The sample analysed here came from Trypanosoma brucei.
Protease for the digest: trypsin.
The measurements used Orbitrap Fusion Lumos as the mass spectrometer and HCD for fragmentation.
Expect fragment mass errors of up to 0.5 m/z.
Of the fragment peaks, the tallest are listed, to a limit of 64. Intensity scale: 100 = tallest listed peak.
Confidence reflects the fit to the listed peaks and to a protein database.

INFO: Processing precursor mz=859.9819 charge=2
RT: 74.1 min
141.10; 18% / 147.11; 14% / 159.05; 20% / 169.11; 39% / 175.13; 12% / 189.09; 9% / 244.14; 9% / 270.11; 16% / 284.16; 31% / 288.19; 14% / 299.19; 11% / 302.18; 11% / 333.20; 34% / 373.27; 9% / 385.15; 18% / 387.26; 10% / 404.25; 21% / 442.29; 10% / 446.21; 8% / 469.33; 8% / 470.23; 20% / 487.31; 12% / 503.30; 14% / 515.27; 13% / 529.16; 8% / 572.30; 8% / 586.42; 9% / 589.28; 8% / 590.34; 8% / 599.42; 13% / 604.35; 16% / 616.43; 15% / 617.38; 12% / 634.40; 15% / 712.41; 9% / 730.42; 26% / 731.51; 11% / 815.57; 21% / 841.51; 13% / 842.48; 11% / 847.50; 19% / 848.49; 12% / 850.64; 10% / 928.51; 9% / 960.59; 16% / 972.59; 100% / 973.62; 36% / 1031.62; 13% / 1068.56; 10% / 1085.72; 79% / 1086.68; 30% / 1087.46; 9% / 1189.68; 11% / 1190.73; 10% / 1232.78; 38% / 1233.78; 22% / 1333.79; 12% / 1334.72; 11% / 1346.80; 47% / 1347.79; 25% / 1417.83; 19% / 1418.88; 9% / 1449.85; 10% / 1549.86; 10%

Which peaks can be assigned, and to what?
175.13 y1 +R, 288.19 y2 +L, 387.26 y3 +V, 515.27 y4 +Q, 616.43 y5 +T, 730.42 y6 +N, 972.59 y8 +IE, 1085.72 y9 +I, 1232.78 y10 +F, 1346.80 y11 +N, 1417.83 y12 +A, 189.09 b2 +TS, 302.18 b3 +L, 373.27 b4 +A, 487.31 b5 +N, 634.40 b6 +F, 599.42 y5-NH3, 712.41 y6-H2O, 841.51 y7-H2O, 284.16 b3-H2O, 469.33 b5-H2O, 470.23 b5-NH3, 731.51 y6 M+1, 973.62 y8 M+1, 1086.68 y9 M+1, 1233.78 y10 M+1, 1347.79 y11 M+1, 1418.88 y12 M+1

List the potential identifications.
TSLANFIIENTQVLR - 0.99